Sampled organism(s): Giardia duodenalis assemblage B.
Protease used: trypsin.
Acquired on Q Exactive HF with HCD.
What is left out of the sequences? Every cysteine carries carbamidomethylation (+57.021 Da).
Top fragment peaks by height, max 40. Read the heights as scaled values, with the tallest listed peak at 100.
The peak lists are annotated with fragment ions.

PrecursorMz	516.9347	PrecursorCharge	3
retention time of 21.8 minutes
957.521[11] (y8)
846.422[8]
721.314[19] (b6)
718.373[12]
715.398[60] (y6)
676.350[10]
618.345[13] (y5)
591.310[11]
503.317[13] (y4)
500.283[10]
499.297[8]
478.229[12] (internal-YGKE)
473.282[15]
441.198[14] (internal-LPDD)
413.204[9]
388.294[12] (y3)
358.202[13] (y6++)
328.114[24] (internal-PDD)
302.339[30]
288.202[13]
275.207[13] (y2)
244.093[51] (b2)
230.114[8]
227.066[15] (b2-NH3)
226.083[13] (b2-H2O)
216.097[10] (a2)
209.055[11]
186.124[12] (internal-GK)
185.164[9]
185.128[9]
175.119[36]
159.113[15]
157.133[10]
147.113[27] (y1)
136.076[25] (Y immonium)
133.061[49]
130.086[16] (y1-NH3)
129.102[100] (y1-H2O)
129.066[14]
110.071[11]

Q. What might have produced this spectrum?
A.
- DQYGKELPDDIKK, 99%